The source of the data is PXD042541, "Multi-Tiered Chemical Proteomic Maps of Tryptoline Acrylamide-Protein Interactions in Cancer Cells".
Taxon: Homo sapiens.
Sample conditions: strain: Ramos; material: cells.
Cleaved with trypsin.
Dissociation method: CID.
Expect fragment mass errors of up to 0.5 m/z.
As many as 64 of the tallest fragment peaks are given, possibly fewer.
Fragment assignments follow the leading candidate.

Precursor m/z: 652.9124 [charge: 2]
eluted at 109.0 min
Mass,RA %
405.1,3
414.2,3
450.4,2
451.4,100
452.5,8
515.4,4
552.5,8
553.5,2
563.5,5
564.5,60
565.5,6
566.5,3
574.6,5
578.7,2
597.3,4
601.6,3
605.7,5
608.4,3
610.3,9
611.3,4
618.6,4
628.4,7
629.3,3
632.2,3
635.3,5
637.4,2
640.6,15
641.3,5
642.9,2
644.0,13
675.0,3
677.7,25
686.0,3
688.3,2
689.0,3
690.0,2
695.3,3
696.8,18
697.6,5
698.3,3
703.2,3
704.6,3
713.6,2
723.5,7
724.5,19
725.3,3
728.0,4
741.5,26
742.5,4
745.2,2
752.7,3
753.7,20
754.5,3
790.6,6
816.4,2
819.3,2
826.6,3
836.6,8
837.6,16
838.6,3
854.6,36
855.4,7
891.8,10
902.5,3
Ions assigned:
451.4 → y1
564.5 → y2
677.7 → y3
790.6 → y4
891.8 → y5
414.2 → b4
628.4 → b6
741.5 → b7
854.6 → b8
610.3 → b6-H2O
723.5 → b7-H2O
724.5 → b7-NH3
836.6 → b8-H2O
837.6 → b8-NH3
644.0 → precursor-H2O 2+
452.5 → y1 isotope
565.5 → y2 isotope
629.3 → b6 isotope
725.3 → b7-NH3 isotope
742.5 → b7 isotope
838.6 → b8-NH3 isotope
855.4 → b8 isotope
Putative peptide: DNALTLLIK(tmtpro)
Conf.: 98%
PTMs: a TMTpro tag on K9 | Molecular formula: C53[13C]7H106N12[15N]2O17 | Matched intensity: 67% | Bond coverage: 5 of 8 | Observed mass: 1303.810 Da